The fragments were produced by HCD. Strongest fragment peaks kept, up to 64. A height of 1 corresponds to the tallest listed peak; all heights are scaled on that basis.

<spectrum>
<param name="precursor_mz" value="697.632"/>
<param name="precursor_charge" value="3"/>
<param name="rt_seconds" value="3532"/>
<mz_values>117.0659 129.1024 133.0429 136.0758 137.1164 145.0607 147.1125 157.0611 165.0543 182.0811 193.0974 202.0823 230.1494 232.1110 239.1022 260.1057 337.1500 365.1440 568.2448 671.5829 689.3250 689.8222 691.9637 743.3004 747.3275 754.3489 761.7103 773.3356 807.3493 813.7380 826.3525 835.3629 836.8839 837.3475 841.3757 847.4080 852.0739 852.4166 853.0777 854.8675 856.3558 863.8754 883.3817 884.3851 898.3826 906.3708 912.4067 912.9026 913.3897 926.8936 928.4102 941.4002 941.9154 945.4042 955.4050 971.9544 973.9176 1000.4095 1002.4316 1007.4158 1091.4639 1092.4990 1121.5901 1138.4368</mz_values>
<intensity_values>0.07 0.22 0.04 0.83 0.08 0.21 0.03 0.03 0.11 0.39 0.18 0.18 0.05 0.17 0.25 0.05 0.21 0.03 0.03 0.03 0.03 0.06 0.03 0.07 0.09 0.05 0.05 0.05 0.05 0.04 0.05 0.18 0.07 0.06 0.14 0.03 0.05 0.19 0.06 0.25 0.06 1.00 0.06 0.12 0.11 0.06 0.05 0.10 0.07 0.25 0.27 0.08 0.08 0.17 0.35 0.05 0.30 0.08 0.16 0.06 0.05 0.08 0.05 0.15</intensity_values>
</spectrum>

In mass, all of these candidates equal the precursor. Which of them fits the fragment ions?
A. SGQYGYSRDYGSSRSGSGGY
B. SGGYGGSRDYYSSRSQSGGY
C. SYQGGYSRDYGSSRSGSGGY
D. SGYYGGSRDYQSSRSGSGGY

(B)

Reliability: 99%
Peak assignments: 117.0659 = a2, 136.0758 = Y immonium, 145.0607 = b2, 182.0811 = y1, 202.0823 = b3, 239.1022 = y2, 337.1500 = a4, 365.1440 = b4, 747.3275 = b14^2, 754.3489 = y7, 826.3525 = y15-H2O^2, 835.3629 = y15^2, 837.3475 = b9, 841.3757 = y8, 854.8675 = b16^2, 863.8754 = y16^2, 898.3826 = b17^2, 926.8936 = b18^2, 928.4102 = y9, 945.4042 = y17^2, 955.4050 = b19^2, 973.9176 = y18^2, 1000.4095 = b10, 1002.4316 = y19^2, 1091.4639 = y10